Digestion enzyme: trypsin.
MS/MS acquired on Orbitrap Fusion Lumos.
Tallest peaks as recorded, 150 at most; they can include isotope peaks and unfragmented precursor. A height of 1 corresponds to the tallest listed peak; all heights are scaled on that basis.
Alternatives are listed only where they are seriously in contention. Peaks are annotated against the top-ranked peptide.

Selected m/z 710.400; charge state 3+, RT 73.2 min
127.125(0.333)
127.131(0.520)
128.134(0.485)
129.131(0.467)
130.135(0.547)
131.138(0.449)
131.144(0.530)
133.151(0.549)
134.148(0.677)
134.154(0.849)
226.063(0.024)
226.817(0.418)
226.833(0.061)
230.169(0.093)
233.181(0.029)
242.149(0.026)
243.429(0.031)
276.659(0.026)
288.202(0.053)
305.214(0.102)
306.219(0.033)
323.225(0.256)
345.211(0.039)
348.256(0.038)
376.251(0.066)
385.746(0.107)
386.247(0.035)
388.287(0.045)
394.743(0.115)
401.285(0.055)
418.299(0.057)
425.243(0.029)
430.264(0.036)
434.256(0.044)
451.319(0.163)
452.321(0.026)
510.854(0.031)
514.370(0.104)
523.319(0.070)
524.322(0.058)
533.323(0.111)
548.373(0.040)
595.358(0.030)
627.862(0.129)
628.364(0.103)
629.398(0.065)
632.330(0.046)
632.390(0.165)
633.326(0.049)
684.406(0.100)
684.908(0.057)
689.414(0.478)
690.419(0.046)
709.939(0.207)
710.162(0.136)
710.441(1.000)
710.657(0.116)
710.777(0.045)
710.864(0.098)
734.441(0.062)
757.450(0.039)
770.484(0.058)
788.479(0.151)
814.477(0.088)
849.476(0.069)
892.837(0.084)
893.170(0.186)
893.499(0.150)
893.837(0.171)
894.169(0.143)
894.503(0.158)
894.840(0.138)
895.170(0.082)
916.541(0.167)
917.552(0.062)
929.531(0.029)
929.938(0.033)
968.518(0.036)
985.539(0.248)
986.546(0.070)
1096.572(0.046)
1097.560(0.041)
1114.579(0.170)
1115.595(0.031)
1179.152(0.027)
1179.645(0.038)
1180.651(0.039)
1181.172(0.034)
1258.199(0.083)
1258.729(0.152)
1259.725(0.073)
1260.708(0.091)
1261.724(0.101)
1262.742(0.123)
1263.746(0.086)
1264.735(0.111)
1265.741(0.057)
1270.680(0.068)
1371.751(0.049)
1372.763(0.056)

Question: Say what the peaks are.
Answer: 288.202 y2+ +IR, 401.285 y3+ +L, 514.370 y4+ +I, 629.398 y5+ +D, 757.450 y6+ +Q, 814.477 y7+ +G, 985.539 y9+ +GN, 1114.579 y10+ +E, 1270.680 y12+ +GV, 434.256 b1+ +[+304.2071]-E, 533.323 b2+ +V, 632.390 b3+ +V, 689.414 b4+ +G, 788.479 b5+ +V, 916.541 b7+ +AG, 968.518 y9-NH3+, 1096.572 y10-H2O+, 1097.560 y10-NH3+, 305.214 tag ion, 127.125 reporter ion, 127.131 reporter ion, 128.134 reporter ion, 129.131 reporter ion, 130.135 reporter ion, 131.138 reporter ion, 131.144 reporter ion, 133.151 reporter ion, 134.148 reporter ion, 134.154 reporter ion, 306.219 tag ion M+1, 690.419 b4+ M+1, 917.552 b7+ M+1, 986.546 y9+ M+1

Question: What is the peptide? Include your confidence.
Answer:
- [+304.2071]-EVVGVAGVEGNGQDILIR: 99%